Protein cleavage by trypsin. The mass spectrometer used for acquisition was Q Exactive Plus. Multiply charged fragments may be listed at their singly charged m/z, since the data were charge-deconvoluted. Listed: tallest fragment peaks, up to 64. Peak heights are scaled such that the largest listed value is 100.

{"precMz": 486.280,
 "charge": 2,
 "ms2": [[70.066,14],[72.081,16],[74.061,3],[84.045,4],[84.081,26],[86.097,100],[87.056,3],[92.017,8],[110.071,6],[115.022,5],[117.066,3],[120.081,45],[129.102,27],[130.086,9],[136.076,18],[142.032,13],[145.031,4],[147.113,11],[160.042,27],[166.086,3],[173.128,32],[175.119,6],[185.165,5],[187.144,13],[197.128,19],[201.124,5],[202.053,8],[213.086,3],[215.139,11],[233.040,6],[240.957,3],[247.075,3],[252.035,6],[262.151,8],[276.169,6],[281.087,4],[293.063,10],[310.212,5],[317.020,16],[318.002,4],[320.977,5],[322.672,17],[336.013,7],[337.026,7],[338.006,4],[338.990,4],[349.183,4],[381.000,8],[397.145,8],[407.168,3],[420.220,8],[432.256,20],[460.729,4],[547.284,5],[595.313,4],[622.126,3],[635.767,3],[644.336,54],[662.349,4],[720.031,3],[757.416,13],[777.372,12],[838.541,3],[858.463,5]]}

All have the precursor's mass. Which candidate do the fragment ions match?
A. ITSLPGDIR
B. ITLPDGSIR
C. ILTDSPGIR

B fits best. Match counts for b and y ions: 4 for A, 8 for B and 4 for C.

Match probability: 99%
Explained peaks: 86.097 Imm-L/I | 644.336 y6+ | 432.256 y4+ | 197.128 b2-H2O+ | 322.672 y6++ | 70.066 Imm-P | 757.416 y7+ | 187.144 a2+ | 215.139 b2+ | 175.119 y1+ | 858.463 y8+ | 310.212 b3-H2O+ | 547.284 y5+ | 74.061 Imm-T